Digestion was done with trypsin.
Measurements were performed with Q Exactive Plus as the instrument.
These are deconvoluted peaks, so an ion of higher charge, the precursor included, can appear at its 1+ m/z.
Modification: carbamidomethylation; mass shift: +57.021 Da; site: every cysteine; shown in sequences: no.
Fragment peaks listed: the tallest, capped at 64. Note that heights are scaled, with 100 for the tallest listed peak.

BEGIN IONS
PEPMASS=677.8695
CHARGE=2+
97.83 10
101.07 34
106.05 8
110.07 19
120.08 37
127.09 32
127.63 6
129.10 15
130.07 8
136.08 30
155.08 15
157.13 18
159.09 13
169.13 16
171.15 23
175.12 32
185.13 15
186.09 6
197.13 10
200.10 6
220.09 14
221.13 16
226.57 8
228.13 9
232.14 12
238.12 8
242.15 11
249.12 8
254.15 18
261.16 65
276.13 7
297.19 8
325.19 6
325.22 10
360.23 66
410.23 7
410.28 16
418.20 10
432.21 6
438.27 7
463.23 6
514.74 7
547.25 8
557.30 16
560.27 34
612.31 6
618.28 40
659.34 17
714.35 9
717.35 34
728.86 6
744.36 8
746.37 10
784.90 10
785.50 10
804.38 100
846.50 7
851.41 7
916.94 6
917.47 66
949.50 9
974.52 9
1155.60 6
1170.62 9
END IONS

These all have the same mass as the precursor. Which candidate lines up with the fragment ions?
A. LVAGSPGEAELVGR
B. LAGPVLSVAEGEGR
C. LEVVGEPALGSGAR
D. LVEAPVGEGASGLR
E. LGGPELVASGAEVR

Choice B (LAGPVLSVAEGEGR). Ion matches (b and y): 2 for A, 13 for B, 1 for C, 2 for D and 3 for E.

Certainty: 0.99
Peaks accounted for: 157.13 = a2, 175.12 = y1, 185.13 = b2, 232.14 = y2, 242.15 = b3, 254.15 = int GPV, 325.19 = int AGPV, 410.28 = a5, 418.20 = y4, 438.27 = b5, 547.25 = y5, 557.30 = y11^2, 618.28 = y6, 717.35 = y7, 804.38 = y8, 917.47 = y9, 1170.62 = y12